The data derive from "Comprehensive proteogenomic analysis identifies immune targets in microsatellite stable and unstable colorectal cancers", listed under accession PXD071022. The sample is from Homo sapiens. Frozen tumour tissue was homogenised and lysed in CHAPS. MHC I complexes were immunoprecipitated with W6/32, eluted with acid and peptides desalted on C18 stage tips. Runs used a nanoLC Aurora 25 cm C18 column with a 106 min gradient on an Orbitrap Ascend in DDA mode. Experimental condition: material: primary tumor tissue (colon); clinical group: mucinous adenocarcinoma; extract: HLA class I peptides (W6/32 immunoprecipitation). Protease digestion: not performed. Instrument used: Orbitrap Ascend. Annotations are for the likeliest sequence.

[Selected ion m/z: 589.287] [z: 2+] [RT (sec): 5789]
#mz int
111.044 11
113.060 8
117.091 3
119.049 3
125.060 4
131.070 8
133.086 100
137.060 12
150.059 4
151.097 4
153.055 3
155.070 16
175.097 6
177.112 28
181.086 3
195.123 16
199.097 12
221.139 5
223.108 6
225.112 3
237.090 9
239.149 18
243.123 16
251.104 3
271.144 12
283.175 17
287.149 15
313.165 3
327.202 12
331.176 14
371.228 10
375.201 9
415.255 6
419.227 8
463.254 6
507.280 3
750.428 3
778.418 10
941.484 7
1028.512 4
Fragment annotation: 778.418 is b6; 237.090 is y2; 941.484 is b7; 150.059 is y1; 1028.512 is b8; 750.428 is a6
Top candidate: KYLEMIYSM
Match probability: 0.90
Next best: none
Modified residues: none | Elemental formula: C54H84N10O15S2 | Monoisotopic mass: 1176.5559 Da | Backbone bonds with an ion: 3 of 8 | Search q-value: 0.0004 | Taxon: Homo sapiens